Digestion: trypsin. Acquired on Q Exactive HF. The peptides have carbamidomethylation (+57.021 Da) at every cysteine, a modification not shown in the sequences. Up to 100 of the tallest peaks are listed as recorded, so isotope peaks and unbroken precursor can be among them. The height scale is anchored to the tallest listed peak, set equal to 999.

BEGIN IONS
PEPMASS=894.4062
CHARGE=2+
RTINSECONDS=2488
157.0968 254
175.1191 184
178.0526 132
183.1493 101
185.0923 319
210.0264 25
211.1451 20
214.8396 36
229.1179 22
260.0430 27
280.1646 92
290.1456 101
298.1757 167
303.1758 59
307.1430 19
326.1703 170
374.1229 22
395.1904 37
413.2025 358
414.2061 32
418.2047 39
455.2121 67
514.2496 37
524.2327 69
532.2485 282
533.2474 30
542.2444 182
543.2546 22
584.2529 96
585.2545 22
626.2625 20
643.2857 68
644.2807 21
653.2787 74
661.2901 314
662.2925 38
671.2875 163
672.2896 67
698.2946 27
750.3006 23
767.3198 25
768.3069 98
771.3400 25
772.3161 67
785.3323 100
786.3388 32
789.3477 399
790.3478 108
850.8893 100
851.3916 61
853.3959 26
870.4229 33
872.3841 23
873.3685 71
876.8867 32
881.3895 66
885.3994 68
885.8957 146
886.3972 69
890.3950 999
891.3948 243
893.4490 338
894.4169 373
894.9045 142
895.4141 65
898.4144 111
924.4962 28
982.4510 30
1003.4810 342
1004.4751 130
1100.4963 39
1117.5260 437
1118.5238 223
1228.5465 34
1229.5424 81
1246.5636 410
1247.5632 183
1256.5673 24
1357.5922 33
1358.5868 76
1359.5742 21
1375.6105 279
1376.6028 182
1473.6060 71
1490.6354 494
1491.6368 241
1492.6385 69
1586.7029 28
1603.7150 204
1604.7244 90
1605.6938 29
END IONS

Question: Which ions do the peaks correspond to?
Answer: 175.1191 (y1), 290.1456 (y2), 418.2047 (y3), 532.2485 (y4), 661.2901 (y5), 789.3477 (y6), 890.3950 (y7), 1003.4810 (y8), 1117.5260 (y9), 1246.5636 (y10), 1375.6105 (y11), 1490.6354 (y12), 1603.7150 (y13), 850.8893 (y14^2+), 185.0923 (b2), 298.1757 (b3), 413.2025 (b4), 542.2444 (b5), 671.2875 (b6), 785.3323 (b7), 898.4144 (b8), 1256.5673 (b11), 643.2857 (y5-H2O), 771.3400 (y6-H2O), 772.3161 (y6-NH3), 872.3841 (y7-H2O), 873.3685 (y7-NH3), 1100.4963 (y9-NH3), 1228.5465 (y10-H2O), 1229.5424 (y10-NH3), 1357.5922 (y11-H2O), 1358.5868 (y11-NH3), 1473.6060 (y12-NH3), 1586.7029 (y13-NH3), 280.1646 (b3-H2O), 395.1904 (b4-H2O), 524.2327 (b5-H2O), 653.2787 (b6-H2O), 767.3198 (b7-H2O), 768.3069 (b7-NH3), 881.3895 (b8-NH3), 157.0968 (a2), 514.2496 (a5), 870.4229 (a8), 885.3994 (parent-H2O^2+), 885.8957 (parent-NH3^2+), 183.1493 (int. PL-CO), 211.1451 (int. PL), 229.1179 (int. LD), 326.1703 (int. PLD), 455.2121 (int. PLDE), 584.2529 (int. PLDEE), 698.2946 (int. PLDEEN), 414.2061 (b4 isotope), 533.2474 (y4 isotope), 585.2545 (int. PLDEE isotope), 662.2925 (y5 isotope), 672.2896 (b6 isotope), 786.3388 (b7 isotope), 790.3478 (y6 isotope), 851.3916 (y14^2+ isotope), 886.3972 (parent-NH3^2+ isotope), 891.3948 (y7 isotope), 1118.5238 (y9 isotope), 1247.5632 (y10 isotope), 1376.6028 (y11 isotope), 1491.6368 (y12 isotope), 1492.6385 (y12 2nd isotope), 1604.7244 (y13 isotope)

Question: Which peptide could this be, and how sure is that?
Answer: SPLDEENLTQENQDR, 0.99